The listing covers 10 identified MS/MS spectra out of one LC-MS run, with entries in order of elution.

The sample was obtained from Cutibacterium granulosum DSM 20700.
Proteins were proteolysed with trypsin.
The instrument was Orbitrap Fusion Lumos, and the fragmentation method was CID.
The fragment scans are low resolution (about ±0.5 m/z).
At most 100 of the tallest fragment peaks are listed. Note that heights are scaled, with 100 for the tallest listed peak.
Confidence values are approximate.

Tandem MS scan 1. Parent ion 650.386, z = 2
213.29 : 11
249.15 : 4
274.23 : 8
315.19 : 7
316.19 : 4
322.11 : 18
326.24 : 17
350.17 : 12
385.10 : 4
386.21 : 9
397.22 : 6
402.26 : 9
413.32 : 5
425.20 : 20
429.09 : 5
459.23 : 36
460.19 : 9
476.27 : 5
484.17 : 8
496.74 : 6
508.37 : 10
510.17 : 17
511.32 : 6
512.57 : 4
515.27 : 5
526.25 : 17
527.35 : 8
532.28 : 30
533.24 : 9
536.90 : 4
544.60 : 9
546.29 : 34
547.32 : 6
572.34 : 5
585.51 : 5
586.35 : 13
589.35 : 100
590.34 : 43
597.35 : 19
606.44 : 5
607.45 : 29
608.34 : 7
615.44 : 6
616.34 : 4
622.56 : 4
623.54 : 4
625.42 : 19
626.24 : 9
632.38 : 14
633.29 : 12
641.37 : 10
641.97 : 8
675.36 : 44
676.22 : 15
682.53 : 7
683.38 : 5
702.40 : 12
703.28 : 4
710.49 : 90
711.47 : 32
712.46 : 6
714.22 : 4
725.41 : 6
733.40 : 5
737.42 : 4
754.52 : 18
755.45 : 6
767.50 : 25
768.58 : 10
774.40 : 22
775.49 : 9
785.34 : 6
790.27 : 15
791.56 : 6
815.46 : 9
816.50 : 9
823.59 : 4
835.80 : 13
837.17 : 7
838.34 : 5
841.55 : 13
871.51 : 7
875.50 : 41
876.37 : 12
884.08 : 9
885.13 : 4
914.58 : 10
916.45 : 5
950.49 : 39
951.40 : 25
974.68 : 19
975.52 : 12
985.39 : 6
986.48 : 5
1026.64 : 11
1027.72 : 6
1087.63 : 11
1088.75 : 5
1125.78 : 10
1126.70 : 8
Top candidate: VLIVTVESGQVR - 0.99
Share of listed intensity explained: 38%
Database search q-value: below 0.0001
Neutral mass: 1298.757 Da
Stretches of unproven order: V1-L2
Fragment assignments: 213.29 -> b2, 274.23 -> y2, 326.24 -> b3, 397.22 -> a4, 402.26 -> y3, 425.20 -> b4, 459.23 -> y4, 460.19 -> y4 iso1, 508.37 -> b5-H2O, 526.25 -> b5, 527.35 -> b5 iso1, 544.60 -> y10++, 546.29 -> y5, 547.32 -> y5 iso1, 607.45 -> b6-H2O, 608.34 -> b6-H2O iso1, 625.42 -> b6, 626.24 -> b6 iso1, 641.37 -> p-H2O++, 675.36 -> y6, 676.22 -> y6 iso1, 754.52 -> b7, 755.45 -> b7 iso1, 774.40 -> y7, 775.49 -> y7 iso1, 841.55 -> b8, 875.50 -> y8, 876.37 -> y8 iso1, 1026.64 -> b10, 1027.72 -> b10 iso1, 1087.63 -> y10, 1088.75 -> y10 iso1, 1125.78 -> b11, 1126.70 -> b11 iso1

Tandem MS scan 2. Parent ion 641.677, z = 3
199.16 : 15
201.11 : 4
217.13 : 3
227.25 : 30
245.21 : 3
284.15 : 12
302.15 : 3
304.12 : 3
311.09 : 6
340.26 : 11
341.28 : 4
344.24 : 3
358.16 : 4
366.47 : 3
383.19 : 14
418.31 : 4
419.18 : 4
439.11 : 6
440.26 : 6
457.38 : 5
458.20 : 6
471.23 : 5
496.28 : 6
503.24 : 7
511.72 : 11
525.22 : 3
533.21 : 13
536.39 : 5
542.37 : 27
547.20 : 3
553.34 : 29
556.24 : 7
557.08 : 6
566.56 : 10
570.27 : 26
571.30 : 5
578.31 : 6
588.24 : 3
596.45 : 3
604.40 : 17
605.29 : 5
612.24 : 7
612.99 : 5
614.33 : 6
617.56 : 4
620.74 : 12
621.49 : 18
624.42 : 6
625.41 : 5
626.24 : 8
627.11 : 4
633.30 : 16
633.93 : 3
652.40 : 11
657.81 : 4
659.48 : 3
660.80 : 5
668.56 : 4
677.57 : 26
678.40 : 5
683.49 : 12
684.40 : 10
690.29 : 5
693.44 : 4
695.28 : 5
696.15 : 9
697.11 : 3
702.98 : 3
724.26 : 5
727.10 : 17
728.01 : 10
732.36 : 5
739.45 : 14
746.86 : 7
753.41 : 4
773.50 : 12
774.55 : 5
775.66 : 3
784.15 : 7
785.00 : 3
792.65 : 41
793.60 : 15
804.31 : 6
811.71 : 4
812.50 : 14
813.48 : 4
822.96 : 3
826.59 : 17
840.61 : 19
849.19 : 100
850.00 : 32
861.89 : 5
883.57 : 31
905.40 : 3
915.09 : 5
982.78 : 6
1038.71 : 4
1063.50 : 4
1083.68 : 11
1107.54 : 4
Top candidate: IIIMVLENHQQADGSVR - 0.99
Share of listed intensity explained: 43%
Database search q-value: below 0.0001
Protein match: Serine--tRNA ligase (serS, U1ETA8)
Protein's organism: Cutibacterium granulosum
Neutral mass: 1922.009 Da
Stretches of unproven order: N8-H9, G14-R17
Fragment assignments: 199.16 -> a2, 227.25 -> b2, 340.26 -> b3, 418.31 -> y4, 471.23 -> b4, 533.21 -> y5, 542.37 -> a5, 566.56 -> y15+++, 570.27 -> b5, 571.30 -> b5 iso1, 604.40 -> y6, 605.29 -> y6 iso1, 620.74 -> y11++, 677.57 -> y12++, 683.49 -> b6, 696.15 -> b12++, 727.10 -> y13++, 732.36 -> y7, 792.65 -> y14++, 812.50 -> b7, 813.48 -> b7 iso1, 849.19 -> y15++, 1063.50 -> b9

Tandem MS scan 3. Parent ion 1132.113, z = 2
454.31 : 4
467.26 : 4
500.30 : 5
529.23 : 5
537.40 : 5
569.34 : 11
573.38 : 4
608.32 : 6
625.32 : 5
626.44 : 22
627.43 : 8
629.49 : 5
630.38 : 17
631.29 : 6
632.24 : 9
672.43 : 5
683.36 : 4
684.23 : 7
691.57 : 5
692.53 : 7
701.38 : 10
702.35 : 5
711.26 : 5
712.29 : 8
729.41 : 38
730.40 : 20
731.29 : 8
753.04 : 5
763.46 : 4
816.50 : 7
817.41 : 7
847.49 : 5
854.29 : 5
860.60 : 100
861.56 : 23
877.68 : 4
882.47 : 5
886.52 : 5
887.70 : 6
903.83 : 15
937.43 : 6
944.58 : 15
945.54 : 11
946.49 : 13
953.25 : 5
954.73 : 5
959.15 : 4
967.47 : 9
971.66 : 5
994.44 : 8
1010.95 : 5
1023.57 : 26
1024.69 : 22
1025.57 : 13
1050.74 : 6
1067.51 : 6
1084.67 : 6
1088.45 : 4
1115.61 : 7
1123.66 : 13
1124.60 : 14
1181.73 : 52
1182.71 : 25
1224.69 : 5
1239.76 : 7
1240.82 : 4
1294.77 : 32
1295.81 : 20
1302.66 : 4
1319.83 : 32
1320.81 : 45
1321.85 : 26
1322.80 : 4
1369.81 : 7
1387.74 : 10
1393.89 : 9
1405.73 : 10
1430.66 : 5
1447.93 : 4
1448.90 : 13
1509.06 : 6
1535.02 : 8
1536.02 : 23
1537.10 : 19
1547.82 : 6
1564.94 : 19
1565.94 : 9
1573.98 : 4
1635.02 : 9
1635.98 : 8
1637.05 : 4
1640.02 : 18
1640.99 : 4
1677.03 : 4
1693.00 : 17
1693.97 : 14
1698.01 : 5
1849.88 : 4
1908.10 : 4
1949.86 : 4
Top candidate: YISEHVSKPVVGYIAGFTAPK - 0.99
Share of listed intensity explained: 20%
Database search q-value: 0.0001
Protein match: Succinate--CoA ligase [ADP-forming] subunit alpha (sucD, U1EX27)
Protein's organism: Cutibacterium granulosum
Neutral mass: 2262.211 Da
Stretches of unproven order: Y1-I2, S3-H5, P9-V11, Y13-I14, A15-K21
Fragment assignments: 630.38 -> b5, 631.29 -> b5 iso1, 691.57 -> y7, 701.38 -> a6, 729.41 -> b6, 730.40 -> b6 iso1, 816.50 -> b7, 944.58 -> b8, 945.54 -> b8 iso1, 967.47 -> y9, 994.44 -> y19++, 1023.57 -> b9-H2O, 1239.76 -> b11, 1240.82 -> b11 iso1, 1319.83 -> y13, 1447.93 -> y14, 1535.02 -> y15

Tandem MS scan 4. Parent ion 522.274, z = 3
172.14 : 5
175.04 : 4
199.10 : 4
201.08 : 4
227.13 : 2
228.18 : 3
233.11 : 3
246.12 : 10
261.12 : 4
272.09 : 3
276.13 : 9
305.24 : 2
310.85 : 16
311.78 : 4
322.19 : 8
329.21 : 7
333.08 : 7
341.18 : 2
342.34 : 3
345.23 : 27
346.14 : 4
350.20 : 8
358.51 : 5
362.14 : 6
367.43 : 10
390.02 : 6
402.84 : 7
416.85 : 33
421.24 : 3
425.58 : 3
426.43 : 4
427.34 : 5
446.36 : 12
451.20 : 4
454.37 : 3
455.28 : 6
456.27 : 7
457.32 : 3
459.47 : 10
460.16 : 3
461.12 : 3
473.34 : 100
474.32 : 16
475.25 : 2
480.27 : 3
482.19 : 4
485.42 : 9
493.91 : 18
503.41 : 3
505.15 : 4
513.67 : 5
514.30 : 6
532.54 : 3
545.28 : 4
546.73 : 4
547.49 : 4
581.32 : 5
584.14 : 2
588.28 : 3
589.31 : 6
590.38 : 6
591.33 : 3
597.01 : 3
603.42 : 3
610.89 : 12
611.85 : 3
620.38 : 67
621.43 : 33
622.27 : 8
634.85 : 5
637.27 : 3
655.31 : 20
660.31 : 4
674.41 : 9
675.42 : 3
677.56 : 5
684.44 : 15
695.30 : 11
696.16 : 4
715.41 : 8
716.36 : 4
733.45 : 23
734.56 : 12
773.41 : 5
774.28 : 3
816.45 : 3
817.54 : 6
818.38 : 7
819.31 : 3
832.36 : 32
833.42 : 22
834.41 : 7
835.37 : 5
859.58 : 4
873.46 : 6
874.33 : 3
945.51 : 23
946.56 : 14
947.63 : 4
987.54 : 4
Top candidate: [Gln->pyro-Glu]-QAHHFEVLFQVAR - 0.99
Share of listed intensity explained: 52%
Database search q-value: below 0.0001
Protein match: Arginine--tRNA ligase (argS, A0A9X5LTM4)
Protein's organism: Cutibacterium granulosum
Neutral mass: 1563.800 Da
Stretches of unproven order: A2-V7
Fragment assignments: 175.04 -> y1, 246.12 -> y2, 310.85 -> y5++, 345.23 -> y3, 367.43 -> y6++ or b6++, 416.85 -> b7++ or y7++, 473.34 -> y4, 474.32 -> y4 iso1, 485.42 -> y12+++, 610.89 -> b10++, 620.38 -> y5, 621.43 -> y5 iso1, 733.45 -> y6, 734.56 -> y6 iso1, 832.36 -> b7, 833.42 -> b7 iso1, 945.51 -> b8, 946.56 -> b8 iso1

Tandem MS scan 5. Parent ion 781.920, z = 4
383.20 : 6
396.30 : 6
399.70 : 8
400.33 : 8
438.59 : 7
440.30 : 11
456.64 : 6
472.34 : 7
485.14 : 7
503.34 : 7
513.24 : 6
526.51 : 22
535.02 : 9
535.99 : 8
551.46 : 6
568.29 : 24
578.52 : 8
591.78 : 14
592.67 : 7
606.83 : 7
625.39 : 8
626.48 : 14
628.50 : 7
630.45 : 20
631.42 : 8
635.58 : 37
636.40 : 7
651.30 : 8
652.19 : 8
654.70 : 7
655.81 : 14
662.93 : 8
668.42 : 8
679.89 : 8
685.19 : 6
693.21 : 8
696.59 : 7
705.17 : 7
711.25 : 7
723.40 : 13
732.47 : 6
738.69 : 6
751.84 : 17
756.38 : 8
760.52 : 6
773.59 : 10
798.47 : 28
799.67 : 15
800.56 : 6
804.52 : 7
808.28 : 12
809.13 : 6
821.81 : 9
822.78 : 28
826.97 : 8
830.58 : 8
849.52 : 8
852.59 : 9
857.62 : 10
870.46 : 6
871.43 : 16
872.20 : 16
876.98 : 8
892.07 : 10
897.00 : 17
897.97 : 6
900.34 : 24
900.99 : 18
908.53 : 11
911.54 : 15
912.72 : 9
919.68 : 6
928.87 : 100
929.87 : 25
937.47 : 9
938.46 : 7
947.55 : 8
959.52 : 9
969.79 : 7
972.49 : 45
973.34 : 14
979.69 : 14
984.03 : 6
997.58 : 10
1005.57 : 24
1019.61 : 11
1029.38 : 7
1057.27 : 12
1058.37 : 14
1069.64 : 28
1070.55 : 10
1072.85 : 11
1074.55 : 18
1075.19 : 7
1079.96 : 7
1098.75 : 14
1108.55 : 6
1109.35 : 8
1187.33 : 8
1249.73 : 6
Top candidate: RAAAEEGIITGISGGGALQAAGQVAARPEFAGK - 0.99
Share of listed intensity explained: 30%
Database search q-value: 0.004
Protein match: Cysteine synthase (H641_03205, U1FCR7)
Protein's organism: Cutibacterium granulosum
Neutral mass: 3123.651 Da
Stretches of unproven order: R1-E6, G7-I8, G16-Q19, A20-A26, R27-P28, E29-K33
Fragment assignments: 551.46 -> y5, 628.50 -> b6, 635.58 -> b13++, 668.42 -> b7-NH3, 798.47 -> b8, 799.67 -> b8 iso1, 804.52 -> y7, 871.43 -> y18++, 876.98 -> b19++, 900.34 -> y19++, 911.54 -> b9, 928.87 -> y20++, 972.49 -> y21++, 1057.27 -> y23++, 1069.64 -> b11, 1070.55 -> b11 iso1

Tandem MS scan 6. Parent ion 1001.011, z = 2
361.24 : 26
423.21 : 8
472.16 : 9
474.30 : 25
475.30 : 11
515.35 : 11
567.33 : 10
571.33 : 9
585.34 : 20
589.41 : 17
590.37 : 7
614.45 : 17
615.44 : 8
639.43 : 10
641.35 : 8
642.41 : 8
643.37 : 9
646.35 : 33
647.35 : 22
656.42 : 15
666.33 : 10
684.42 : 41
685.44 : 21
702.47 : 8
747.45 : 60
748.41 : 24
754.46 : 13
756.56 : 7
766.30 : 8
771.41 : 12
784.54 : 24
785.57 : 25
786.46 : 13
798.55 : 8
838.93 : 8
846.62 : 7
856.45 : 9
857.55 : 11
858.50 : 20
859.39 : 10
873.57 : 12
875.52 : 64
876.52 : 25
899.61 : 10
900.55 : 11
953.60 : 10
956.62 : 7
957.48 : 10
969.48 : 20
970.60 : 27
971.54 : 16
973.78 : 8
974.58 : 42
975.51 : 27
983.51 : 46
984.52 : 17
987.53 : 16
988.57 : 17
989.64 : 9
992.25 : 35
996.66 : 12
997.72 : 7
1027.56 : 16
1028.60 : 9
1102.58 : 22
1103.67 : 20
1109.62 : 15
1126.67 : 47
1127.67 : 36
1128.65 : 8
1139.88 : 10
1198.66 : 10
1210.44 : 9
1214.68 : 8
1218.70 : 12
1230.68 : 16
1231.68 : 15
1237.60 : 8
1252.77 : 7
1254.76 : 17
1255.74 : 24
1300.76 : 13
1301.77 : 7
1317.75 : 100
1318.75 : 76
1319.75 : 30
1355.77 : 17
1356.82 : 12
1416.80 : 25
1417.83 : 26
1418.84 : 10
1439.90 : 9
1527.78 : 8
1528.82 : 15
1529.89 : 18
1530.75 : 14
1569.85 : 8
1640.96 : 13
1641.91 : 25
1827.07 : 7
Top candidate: AGDEVLVSQQVQTGDIWR - 0.99
Share of listed intensity explained: 60%
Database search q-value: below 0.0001
Protein match: Isocitrate dehydrogenase [NADP] (H641_08677, U1EUH2)
Protein's organism: Cutibacterium granulosum
Neutral mass: 2000.007 Da
Stretches of unproven order: A1-V5
Fragment assignments: 361.24 -> y2, 472.16 -> b5, 474.30 -> y3, 567.33 -> b6-H2O, 571.33 -> y4-H2O, 585.34 -> b6, 589.41 -> y4, 590.37 -> y4 iso1, 646.35 -> y5, 656.42 -> a7, 666.33 -> b7-H2O, 684.42 -> b7, 685.44 -> b7 iso1, 747.45 -> y6, 748.41 -> y6 iso1, 756.56 -> y13-H2O++, 771.41 -> b8, 858.50 -> y7-NH3, 859.39 -> y7-NH3 iso1, 875.52 -> y7, 876.52 -> y7 iso1, 899.61 -> b9, 974.58 -> y8, 975.51 -> y8 iso1, 992.25 -> p-H2O++, 1027.56 -> b10, 1028.60 -> b10 iso1, 1102.58 -> y9, 1109.62 -> b11-NH3, 1126.67 -> b11, 1127.67 -> b11 iso1, 1230.68 -> y10, 1231.68 -> y10 iso1, 1237.60 -> b12-NH3, 1254.76 -> b12, 1317.75 -> y11, 1318.75 -> y11 iso1, 1355.77 -> b13, 1356.82 -> b13 iso1, 1416.80 -> y12, 1417.83 -> y12 iso1, 1527.78 -> b15, 1529.89 -> y13, 1530.75 -> y13 iso1, 1640.96 -> b16, 1827.07 -> b17

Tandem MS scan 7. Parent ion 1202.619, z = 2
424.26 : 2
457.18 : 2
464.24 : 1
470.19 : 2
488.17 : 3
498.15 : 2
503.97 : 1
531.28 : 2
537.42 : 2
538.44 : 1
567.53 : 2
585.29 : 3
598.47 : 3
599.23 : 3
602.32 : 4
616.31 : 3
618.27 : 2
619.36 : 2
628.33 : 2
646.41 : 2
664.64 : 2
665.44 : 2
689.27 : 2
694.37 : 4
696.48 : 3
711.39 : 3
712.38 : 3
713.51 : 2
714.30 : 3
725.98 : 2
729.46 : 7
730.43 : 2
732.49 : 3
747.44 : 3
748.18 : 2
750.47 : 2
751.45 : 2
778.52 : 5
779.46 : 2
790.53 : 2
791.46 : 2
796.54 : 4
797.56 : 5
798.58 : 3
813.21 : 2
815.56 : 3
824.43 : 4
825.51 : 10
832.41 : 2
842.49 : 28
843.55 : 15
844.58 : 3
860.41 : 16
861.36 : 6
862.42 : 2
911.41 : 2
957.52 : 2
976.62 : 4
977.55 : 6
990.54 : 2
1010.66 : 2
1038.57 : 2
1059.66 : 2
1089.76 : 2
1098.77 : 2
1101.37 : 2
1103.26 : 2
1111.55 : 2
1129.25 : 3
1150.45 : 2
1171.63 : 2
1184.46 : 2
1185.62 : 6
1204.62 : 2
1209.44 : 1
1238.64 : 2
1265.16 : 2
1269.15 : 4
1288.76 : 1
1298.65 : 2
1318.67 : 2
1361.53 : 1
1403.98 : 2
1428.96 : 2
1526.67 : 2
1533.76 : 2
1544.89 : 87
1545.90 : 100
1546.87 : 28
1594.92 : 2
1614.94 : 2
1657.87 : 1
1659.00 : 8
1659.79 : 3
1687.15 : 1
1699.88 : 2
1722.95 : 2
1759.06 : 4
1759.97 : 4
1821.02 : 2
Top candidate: LQM[Oxidation]SGLTIPEDNIWTSALATAR - 0.99
Share of listed intensity explained: 52%
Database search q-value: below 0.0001
Protein match: HAD family hydrolase (H641_05761, U1EXL8)
Protein's organism: Cutibacterium granulosum
Neutral mass: 2403.223 Da
Stretches of unproven order: L1-L6, P9-N12, W14-R22
Fragment assignments: 628.33 -> b6-H2O, 729.46 -> b7-H2O, 747.44 -> b7, 832.41 -> a8, 842.49 -> b8-H2O, 860.41 -> b8, 861.36 -> b8 iso1, 976.62 -> y9, 1089.76 -> y10, 1185.62 -> y11-H2O, 1544.89 -> y14, 1545.90 -> y14 iso1, 1759.06 -> y16, 1759.97 -> y16 iso1

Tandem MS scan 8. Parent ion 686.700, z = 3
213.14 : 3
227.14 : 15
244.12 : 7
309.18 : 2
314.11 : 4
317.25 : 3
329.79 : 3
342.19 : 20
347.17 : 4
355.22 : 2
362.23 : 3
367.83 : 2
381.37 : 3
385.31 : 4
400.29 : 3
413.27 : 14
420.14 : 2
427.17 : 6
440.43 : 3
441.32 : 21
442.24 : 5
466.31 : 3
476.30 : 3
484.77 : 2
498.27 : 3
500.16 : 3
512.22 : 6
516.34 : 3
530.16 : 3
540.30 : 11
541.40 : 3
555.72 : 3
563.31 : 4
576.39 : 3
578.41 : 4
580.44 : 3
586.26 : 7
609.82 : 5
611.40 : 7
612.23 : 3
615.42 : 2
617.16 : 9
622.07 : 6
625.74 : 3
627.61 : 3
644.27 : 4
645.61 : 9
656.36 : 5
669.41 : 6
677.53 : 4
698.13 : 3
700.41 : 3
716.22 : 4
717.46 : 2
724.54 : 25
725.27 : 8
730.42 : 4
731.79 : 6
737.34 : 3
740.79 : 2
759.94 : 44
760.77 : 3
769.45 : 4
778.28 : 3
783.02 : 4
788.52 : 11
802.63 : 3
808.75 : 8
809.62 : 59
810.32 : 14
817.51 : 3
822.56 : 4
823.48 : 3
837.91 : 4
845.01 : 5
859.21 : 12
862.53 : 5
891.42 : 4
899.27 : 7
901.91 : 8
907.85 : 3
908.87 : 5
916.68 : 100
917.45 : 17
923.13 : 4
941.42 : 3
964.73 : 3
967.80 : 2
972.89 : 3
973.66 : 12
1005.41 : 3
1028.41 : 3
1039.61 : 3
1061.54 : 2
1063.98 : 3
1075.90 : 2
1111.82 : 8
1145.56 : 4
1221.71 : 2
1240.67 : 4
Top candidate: ILDVVASAGVDYILMHWR - 0.99
Share of listed intensity explained: 51%
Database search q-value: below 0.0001
Protein match: Dihydropteroate synthase (H641_05205, U1GF95)
Protein's organism: Cutibacterium granulosum
Neutral mass: 2057.078 Da
Stretches of unproven order: S7-A8, V10-M15, H16-R18
Fragment assignments: 227.14 -> b2, 342.19 -> b3, 413.27 -> a4, 441.32 -> b4, 442.24 -> b4 iso1, 498.27 -> y3, 540.30 -> b5, 541.40 -> b5 iso1, 611.40 -> b6, 617.16 -> y9++, 645.61 -> y10++, 724.54 -> y12++, 759.94 -> y13++, 769.45 -> b8, 809.62 -> y14++, 859.21 -> y15++, 916.68 -> y16++

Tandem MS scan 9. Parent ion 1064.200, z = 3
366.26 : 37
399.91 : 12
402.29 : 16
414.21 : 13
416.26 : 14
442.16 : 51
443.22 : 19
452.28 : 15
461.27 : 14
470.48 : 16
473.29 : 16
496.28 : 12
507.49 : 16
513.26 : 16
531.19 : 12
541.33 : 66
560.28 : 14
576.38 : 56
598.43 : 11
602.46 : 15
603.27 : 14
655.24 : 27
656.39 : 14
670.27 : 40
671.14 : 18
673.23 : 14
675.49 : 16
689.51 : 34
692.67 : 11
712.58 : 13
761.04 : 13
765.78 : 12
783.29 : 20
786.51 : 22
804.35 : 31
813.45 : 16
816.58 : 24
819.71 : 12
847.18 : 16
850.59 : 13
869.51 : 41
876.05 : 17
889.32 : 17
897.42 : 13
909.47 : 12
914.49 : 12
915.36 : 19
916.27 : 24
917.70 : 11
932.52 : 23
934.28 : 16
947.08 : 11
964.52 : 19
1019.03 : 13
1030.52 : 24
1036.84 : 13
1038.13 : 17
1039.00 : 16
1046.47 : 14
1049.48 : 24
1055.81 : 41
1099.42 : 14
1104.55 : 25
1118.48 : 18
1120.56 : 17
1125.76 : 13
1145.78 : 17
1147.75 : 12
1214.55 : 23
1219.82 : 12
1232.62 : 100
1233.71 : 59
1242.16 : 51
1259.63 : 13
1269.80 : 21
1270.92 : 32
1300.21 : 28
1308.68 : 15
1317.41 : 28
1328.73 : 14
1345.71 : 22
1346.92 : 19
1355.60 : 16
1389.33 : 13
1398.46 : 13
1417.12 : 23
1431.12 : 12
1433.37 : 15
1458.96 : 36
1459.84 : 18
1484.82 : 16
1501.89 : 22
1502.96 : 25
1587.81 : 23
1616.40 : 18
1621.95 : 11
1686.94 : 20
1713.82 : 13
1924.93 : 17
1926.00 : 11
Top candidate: LVIAYEPIWAIGTGETATADDAQEVC[Carbamidomethyl]GAIR - 0.90
Share of listed intensity explained: 15%
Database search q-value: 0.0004
Protein match: Triosephosphate isomerase (tpiA, U1GGV1)
Protein's organism: Cutibacterium granulosum
Neutral mass: 3189.578 Da
Stretches of unproven order: L1-I3, A4-Y5, I8-I11, G12-G14, E15-D20, D21-A22, A28-R30
Fragment assignments: 416.26 -> y4, 560.28 -> b5, 576.38 -> y5, 675.49 -> y6, 689.51 -> b6, 786.51 -> b7, 804.35 -> y7, 914.49 -> y8-H2O, 932.52 -> y8, 1118.48 -> y10, 1269.80 -> b11, 1417.12 -> b27++, 1433.37 -> y27++, 1484.82 -> b14

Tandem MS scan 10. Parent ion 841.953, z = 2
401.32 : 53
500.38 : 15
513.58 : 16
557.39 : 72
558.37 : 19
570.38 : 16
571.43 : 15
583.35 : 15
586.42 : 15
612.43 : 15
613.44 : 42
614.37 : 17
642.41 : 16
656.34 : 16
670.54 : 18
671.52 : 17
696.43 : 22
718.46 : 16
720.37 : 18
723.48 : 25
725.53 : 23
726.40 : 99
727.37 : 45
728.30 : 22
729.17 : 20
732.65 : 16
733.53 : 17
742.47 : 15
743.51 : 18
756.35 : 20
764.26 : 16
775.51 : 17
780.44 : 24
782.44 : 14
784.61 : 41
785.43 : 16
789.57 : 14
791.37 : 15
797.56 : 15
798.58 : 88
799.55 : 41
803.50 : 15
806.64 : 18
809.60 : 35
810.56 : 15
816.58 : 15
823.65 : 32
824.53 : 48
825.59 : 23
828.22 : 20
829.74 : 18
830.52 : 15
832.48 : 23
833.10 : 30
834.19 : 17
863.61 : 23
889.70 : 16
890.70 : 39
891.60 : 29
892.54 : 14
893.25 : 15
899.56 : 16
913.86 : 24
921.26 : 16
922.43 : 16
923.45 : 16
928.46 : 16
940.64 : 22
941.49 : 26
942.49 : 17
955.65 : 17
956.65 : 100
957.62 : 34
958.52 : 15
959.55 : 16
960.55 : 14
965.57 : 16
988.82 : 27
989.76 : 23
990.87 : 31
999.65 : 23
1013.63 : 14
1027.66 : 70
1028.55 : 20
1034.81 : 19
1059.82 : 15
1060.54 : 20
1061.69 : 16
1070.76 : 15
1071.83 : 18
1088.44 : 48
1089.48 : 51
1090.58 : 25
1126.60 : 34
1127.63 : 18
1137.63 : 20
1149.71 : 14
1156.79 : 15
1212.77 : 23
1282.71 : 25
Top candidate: ILDEGQAGDNIGVLLR - 0.90
Share of listed intensity explained: 25%
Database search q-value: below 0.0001
Protein match: Elongation factor Tu (tuf, U1G9Y4)
Protein's organism: Cutibacterium granulosum
Neutral mass: 1681.891 Da
Stretches of unproven order: I1-E4, G5-Q6, L14-R16
Fragment assignments: 401.32 -> y3, 500.38 -> y4, 557.39 -> y5, 558.37 -> y5 iso1, 656.34 -> b6, 670.54 -> y6, 784.61 -> y7, 785.43 -> y7 iso1, 833.10 -> p-H2O++, 899.56 -> y8, 956.65 -> y9, 957.62 -> y9 iso1, 1027.66 -> y10, 1028.55 -> y10 iso1, 1126.60 -> b11, 1127.63 -> b11 iso1, 1212.77 -> y12, 1282.71 -> b13